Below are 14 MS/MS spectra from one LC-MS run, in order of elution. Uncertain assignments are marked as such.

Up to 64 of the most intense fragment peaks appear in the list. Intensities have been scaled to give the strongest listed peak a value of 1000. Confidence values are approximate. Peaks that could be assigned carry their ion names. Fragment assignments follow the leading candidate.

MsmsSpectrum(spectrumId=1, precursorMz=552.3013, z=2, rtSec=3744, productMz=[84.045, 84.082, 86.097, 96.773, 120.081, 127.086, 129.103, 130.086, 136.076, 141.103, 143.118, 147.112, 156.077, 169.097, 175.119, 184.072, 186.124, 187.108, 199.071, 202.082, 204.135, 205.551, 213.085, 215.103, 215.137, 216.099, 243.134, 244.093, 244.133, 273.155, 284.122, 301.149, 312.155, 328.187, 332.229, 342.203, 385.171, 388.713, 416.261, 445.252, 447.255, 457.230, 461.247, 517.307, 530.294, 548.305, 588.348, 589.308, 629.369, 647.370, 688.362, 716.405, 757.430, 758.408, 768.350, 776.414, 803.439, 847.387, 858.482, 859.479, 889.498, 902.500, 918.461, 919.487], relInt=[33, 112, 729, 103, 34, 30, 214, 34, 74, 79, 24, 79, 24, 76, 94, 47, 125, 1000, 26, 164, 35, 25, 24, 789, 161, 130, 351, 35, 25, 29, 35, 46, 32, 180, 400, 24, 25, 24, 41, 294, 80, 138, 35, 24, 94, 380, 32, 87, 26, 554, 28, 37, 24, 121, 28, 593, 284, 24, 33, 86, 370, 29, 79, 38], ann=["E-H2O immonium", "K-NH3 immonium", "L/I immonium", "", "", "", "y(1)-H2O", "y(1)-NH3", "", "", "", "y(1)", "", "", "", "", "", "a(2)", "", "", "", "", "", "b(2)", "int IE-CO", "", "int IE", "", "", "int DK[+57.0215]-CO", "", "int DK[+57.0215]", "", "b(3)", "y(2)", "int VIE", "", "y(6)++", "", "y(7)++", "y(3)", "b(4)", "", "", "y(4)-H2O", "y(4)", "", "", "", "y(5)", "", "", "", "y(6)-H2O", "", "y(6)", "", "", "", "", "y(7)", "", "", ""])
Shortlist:
  DVIEVTDK[+57.0215]K | likely

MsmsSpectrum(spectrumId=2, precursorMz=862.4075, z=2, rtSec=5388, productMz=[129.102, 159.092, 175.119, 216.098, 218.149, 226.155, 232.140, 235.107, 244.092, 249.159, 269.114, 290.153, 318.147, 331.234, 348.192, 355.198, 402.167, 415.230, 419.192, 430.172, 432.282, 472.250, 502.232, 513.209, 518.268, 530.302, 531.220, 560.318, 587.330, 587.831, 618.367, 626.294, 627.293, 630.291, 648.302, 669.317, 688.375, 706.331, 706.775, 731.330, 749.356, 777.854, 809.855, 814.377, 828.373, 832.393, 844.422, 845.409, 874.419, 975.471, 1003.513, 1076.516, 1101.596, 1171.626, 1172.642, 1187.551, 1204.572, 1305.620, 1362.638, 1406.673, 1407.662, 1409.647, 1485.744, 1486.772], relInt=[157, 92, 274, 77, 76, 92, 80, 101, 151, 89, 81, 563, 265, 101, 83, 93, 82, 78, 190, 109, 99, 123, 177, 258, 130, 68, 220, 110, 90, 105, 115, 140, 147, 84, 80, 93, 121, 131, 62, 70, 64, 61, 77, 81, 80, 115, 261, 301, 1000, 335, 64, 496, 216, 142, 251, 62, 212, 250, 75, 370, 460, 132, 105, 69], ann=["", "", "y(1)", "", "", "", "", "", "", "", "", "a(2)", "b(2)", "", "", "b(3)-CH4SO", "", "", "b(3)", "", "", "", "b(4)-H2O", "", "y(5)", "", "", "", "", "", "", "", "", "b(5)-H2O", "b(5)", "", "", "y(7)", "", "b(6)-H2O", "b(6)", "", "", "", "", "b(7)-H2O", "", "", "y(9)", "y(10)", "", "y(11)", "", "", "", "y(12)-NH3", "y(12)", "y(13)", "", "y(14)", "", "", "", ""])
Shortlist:
  [+57.0215]-M[+15.9949]LTTQTTPAGMSAANR | likely

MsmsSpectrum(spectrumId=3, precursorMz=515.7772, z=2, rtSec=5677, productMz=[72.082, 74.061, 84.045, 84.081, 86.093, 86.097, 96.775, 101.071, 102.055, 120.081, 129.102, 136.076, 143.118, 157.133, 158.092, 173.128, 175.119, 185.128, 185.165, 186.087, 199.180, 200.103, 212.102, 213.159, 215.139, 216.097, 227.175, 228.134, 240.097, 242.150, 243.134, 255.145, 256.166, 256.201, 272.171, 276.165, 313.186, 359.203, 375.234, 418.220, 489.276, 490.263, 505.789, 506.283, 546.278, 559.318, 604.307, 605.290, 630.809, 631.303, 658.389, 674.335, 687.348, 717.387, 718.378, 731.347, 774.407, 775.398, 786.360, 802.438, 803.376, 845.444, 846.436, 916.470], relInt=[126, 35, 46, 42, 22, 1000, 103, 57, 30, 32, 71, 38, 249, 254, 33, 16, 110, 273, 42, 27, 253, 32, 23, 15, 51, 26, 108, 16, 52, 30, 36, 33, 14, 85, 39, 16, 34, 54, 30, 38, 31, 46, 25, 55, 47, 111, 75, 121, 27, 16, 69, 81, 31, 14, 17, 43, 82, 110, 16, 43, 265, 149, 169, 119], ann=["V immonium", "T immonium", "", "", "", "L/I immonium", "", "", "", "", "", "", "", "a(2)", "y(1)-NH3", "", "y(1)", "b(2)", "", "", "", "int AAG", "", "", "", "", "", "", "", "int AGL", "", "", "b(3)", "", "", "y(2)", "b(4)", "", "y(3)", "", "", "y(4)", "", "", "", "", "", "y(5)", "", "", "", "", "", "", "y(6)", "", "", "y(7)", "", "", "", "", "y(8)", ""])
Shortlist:
  LAAGLDN[+0.9840]VTR | very likely
Calculated monoisotopic mass: 1029.5455 Da
Order taken from the database: L1-A2

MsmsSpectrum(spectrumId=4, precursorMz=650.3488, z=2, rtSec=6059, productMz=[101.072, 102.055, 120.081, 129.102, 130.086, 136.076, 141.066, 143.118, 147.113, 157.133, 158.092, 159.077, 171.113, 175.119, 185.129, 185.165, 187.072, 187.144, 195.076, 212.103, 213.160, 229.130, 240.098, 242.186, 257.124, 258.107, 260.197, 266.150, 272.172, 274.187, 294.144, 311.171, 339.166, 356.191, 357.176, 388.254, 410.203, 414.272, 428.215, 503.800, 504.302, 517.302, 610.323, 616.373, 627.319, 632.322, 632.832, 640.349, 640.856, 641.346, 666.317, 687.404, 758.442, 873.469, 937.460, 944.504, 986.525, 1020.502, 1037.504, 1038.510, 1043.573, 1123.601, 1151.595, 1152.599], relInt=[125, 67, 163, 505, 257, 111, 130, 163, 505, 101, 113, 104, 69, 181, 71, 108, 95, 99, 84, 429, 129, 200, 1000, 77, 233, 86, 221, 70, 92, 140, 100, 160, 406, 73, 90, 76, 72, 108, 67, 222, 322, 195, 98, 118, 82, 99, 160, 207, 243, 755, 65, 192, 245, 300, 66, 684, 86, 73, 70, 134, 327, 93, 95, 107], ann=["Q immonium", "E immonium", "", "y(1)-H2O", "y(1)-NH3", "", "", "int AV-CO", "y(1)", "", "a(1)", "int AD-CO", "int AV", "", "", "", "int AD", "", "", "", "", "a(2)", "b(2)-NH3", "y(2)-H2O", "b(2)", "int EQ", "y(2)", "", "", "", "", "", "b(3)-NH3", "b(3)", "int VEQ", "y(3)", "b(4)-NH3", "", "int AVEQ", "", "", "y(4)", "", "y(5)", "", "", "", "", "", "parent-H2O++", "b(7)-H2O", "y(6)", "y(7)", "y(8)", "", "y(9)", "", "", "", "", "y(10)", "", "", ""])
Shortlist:
  [+57.0215]-QAVADAAVEQIK | long shot

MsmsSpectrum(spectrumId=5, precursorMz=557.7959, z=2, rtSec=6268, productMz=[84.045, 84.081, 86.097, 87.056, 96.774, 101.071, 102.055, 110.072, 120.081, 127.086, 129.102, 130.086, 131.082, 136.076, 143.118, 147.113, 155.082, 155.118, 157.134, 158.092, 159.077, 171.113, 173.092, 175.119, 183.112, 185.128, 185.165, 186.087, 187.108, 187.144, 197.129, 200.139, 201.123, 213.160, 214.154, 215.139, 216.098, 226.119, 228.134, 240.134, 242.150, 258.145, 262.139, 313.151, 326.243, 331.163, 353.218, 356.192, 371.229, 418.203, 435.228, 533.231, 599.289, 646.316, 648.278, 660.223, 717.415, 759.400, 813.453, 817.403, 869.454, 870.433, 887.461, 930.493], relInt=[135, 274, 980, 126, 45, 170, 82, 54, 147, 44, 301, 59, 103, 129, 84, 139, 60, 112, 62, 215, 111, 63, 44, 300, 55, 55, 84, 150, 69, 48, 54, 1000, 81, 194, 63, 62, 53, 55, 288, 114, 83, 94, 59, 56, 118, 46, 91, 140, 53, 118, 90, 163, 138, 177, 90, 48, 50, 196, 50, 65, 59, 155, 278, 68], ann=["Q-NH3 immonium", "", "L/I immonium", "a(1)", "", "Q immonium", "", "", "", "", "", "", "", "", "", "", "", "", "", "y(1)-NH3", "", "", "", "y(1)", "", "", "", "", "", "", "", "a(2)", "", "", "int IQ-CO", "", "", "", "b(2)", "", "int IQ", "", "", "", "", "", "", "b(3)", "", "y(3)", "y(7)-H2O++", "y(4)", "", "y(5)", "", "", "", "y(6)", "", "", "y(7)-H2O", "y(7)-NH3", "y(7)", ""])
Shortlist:
  [+57.0215]-GIQLIDQDR | likely

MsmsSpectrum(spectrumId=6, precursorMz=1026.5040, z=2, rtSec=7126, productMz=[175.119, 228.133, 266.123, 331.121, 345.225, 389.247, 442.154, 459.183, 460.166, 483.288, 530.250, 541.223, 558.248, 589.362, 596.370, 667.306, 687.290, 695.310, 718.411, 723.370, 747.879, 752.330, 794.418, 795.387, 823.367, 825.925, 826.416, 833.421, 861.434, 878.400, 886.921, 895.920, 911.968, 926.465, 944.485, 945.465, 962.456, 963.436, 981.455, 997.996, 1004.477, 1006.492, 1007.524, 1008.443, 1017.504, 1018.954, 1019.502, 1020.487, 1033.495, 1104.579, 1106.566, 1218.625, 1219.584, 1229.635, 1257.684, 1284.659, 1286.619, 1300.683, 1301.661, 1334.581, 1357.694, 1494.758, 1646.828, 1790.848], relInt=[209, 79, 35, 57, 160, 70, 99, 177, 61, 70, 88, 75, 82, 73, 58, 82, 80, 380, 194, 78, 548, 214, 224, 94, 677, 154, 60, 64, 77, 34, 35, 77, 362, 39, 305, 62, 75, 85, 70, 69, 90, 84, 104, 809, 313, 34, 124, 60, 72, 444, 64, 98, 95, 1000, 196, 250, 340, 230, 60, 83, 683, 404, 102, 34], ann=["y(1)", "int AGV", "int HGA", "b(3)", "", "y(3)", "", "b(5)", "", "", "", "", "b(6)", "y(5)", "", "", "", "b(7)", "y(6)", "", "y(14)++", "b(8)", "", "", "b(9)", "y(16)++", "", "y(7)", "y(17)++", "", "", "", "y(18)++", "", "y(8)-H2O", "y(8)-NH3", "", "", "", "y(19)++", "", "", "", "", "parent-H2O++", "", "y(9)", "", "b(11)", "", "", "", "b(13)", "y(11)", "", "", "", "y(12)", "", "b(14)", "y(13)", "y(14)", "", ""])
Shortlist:
  GD[+57.0215]TAGVHGAPLGEDETVLTR | likely

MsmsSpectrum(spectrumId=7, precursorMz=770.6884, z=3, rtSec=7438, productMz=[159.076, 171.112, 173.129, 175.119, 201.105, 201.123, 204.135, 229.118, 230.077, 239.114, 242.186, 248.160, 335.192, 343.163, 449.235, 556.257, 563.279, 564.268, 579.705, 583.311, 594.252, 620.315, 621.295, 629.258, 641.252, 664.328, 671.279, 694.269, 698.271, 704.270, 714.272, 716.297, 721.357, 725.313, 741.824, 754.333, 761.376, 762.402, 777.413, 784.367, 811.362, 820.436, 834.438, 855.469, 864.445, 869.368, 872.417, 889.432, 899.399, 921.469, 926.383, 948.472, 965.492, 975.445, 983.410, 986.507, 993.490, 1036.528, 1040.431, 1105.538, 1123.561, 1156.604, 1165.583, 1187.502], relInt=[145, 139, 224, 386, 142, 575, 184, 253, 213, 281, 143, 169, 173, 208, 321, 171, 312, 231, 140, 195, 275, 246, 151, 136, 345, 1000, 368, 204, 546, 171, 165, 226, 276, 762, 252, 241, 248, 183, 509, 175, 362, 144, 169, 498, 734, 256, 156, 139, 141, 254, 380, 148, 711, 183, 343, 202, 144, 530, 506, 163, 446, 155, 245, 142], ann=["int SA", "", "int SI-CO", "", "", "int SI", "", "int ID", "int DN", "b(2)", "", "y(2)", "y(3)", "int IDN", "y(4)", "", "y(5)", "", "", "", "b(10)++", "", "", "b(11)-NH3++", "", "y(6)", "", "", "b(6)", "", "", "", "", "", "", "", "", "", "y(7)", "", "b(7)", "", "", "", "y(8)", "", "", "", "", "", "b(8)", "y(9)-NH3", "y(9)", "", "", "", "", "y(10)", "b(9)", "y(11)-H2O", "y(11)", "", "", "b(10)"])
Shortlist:
  HTDATD[+57.0215]IDNFSATSITNNSTK | long shot
  HTD[+57.0215]ATDIDNFSATSITNNSTK | long shot
  H[+57.0215]TDATDIDNFSATSITNNSTK | long shot
Positional isomers that this scan does not fully resolve.

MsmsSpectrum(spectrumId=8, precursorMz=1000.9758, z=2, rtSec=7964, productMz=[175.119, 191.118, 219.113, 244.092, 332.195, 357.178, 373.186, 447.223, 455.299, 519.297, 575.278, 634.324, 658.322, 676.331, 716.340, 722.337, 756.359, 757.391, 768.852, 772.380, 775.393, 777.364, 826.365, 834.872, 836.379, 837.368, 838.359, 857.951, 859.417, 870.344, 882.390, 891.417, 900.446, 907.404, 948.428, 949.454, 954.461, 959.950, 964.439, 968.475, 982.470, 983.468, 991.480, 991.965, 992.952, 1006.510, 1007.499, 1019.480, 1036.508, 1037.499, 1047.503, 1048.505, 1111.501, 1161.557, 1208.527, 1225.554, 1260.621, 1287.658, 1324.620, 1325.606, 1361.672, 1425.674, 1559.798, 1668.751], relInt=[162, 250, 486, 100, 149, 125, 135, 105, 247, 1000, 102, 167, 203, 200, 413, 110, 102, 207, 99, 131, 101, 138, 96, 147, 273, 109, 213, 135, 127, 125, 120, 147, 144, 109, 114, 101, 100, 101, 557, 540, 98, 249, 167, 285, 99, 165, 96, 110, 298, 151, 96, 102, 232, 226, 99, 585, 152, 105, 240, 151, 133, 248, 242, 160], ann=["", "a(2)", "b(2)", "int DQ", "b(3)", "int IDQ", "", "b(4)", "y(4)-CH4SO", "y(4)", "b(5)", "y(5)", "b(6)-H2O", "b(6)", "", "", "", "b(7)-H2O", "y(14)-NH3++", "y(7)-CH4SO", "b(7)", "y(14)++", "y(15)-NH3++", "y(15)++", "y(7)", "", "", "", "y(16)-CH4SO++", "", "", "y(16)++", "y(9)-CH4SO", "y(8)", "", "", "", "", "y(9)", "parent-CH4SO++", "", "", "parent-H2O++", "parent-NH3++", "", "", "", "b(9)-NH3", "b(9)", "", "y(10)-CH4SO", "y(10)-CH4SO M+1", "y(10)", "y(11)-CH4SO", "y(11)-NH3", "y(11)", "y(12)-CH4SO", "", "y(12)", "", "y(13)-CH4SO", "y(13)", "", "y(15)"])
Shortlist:
  AFIDQTVNFGASDDPM[+15.9949]KK with an M+1 precursor | very likely
Calculated monoisotopic mass: 1998.9357 Da
Order taken from the database: A1-F2, S12-D13, P15-K18

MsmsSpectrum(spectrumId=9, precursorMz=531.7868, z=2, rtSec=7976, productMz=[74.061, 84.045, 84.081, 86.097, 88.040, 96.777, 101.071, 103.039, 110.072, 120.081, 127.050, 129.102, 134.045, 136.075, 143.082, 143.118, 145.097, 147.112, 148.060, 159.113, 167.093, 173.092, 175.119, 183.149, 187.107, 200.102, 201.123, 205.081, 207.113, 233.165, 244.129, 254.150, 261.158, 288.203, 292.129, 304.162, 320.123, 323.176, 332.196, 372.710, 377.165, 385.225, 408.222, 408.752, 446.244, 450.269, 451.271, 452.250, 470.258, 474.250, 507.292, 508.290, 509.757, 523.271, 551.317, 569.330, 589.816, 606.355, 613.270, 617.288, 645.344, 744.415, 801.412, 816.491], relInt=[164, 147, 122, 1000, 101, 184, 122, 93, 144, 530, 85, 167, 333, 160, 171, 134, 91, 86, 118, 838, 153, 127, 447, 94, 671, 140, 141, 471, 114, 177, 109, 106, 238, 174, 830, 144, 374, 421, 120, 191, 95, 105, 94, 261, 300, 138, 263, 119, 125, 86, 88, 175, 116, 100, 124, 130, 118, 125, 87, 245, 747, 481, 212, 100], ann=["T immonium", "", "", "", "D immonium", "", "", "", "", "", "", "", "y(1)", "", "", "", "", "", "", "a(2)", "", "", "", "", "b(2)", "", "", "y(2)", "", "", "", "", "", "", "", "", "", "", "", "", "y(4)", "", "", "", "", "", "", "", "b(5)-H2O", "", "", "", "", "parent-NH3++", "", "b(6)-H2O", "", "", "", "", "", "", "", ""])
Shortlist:
  SVVTTVVTAAD | likely

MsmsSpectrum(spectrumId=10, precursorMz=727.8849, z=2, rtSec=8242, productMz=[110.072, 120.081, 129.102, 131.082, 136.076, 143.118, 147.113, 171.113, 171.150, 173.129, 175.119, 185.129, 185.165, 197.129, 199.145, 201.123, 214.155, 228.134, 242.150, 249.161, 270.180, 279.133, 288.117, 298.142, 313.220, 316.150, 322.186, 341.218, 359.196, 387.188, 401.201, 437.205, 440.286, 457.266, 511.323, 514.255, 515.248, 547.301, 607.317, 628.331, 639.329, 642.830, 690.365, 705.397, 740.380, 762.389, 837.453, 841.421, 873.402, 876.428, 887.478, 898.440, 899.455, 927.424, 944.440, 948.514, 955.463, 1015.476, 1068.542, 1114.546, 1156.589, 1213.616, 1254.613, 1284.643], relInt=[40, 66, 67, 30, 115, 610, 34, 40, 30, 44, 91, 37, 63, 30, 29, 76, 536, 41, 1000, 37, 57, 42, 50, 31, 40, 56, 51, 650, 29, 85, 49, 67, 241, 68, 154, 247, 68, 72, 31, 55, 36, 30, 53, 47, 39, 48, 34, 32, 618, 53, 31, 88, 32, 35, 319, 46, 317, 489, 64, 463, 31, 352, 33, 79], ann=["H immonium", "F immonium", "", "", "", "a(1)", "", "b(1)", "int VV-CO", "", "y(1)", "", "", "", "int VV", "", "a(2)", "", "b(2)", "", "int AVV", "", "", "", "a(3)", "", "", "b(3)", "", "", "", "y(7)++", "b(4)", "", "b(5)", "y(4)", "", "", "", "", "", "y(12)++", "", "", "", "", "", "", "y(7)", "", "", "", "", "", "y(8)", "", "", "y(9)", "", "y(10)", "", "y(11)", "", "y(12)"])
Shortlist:
  [+57.0215]-LAVVAAPFDHMAR | very likely
Calculated monoisotopic mass: 1453.7500 Da
Order taken from the database: P7-D9, H10-A12

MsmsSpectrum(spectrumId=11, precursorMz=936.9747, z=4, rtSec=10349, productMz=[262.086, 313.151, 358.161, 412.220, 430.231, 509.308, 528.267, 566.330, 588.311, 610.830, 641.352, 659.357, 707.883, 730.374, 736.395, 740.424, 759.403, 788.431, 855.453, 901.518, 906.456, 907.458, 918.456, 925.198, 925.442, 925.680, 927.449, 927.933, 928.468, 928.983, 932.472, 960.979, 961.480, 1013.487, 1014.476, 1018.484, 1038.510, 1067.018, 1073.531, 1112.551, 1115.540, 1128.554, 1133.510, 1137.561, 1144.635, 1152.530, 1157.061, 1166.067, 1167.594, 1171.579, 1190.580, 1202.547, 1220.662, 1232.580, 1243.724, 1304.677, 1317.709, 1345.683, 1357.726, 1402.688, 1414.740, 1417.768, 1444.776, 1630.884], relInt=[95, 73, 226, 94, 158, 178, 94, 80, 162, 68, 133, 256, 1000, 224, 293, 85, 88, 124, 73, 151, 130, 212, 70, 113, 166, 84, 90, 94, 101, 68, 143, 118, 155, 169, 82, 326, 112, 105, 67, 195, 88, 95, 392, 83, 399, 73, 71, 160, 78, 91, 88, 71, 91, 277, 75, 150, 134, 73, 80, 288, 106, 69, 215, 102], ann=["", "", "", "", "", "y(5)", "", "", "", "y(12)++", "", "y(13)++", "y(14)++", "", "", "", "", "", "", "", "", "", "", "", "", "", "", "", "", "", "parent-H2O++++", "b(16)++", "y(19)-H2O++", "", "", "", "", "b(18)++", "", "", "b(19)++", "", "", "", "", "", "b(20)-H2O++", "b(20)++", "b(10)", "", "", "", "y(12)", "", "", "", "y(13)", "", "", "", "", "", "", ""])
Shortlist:
  DSERPEIVLQH[+57.0215]M[+15.9949]LIADPDPTPPPEGVSLEPPAPK | long shot
  DSERPEIVLQHM[+15.9949]LIAD[+57.0215]PDPTPPPEGVSLEPPAPK | long shot
  DSERPEIVLQHM[+15.9949]LIADPD[+57.0215]PTPPPEGVSLEPPAPK | long shot
Positional isomers that this scan does not fully resolve.

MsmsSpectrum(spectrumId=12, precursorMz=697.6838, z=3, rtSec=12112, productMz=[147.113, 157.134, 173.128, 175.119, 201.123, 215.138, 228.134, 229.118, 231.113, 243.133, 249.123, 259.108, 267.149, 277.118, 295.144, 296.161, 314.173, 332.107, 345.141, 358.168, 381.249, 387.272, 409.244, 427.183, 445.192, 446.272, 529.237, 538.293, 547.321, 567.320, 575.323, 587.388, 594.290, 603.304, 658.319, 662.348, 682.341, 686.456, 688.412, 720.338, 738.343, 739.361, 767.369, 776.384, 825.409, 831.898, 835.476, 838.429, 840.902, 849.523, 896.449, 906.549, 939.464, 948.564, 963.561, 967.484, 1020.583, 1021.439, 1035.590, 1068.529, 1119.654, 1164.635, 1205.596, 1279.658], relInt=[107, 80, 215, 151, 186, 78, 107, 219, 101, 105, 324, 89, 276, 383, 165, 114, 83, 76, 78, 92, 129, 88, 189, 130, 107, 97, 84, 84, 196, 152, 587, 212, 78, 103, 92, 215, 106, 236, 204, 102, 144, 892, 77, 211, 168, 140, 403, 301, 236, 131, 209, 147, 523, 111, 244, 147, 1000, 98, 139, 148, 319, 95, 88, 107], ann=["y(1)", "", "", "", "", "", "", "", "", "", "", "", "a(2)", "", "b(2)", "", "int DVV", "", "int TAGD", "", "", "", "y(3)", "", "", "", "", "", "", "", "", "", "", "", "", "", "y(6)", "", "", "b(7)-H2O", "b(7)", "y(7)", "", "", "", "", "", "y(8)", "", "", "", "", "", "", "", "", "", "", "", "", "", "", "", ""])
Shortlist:
  FFTAGDVVDSITVGDGTYVK | very likely
Calculated monoisotopic mass: 2090.0208 Da
Specificity: one end was not made by the enzyme
Order taken from the database: T3-V7, V8-T12, D15-T17, Y18-V19

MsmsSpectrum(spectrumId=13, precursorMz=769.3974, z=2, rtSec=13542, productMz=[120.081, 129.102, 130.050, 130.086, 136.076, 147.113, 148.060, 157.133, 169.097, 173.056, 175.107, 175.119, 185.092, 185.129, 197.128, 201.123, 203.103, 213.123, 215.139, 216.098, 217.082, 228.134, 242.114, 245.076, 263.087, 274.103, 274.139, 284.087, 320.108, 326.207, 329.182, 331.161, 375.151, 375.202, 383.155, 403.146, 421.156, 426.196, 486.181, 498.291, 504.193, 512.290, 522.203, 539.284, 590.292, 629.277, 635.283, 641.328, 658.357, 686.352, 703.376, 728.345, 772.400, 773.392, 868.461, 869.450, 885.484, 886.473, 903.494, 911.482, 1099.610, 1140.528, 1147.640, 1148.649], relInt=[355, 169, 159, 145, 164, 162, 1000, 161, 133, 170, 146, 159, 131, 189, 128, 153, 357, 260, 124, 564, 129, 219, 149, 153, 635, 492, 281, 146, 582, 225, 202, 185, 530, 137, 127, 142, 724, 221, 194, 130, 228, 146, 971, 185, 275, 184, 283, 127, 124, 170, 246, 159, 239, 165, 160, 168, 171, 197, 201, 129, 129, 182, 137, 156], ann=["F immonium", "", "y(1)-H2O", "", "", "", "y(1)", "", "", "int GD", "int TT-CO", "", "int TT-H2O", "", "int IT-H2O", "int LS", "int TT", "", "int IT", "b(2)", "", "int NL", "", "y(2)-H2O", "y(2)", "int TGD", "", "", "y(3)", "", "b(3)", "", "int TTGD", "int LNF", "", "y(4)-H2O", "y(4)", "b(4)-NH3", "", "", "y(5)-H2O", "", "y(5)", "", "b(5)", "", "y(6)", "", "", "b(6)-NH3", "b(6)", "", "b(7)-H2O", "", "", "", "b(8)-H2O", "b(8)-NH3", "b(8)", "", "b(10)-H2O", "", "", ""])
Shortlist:
  TNLNFLSLITTGDE | very likely
Calculated monoisotopic mass: 1536.7672 Da
Specificity: one end was not made by the enzyme
Order taken from the database: T1-N2, N4-F5, S7-L8

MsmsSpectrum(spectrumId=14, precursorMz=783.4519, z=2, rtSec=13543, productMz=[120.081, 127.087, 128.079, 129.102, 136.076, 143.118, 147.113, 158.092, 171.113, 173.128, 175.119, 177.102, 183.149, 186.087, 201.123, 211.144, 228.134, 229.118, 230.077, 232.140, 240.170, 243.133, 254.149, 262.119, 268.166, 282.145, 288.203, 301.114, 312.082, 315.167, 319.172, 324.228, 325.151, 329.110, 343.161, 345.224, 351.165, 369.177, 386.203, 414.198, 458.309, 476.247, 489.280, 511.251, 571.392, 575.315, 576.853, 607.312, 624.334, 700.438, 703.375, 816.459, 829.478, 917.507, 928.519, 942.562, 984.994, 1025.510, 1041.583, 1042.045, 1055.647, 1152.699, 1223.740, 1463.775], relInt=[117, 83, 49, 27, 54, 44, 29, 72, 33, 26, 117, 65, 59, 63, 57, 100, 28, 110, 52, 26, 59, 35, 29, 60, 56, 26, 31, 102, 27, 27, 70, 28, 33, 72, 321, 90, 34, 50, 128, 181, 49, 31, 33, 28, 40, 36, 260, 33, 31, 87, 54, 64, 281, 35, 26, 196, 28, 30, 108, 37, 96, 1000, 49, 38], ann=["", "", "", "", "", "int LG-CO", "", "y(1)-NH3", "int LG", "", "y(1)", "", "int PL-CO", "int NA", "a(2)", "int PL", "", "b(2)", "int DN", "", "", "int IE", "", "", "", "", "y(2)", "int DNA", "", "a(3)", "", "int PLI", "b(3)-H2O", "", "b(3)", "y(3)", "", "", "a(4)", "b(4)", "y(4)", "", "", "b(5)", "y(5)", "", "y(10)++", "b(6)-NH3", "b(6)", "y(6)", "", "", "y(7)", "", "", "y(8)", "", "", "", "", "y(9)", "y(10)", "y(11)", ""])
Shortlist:
  LDNAPLIEEILGLR | near certain
Calculated monoisotopic mass: 1564.8825 Da
Specificity: one end was not made by the enzyme
Order taken from the database: L1-D2

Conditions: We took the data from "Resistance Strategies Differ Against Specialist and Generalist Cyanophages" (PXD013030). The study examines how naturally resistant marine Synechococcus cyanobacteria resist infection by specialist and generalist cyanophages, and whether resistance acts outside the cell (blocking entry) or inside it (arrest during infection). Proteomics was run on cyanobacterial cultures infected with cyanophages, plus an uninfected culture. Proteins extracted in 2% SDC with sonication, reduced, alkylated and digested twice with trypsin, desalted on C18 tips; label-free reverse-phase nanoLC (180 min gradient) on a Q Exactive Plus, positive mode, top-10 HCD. Sample conditions: organism: Synechococcus; treatment: cyanophage infection. Enzymatic digestion was performed using trypsin. Tandem mass spectra were obtained by HCD.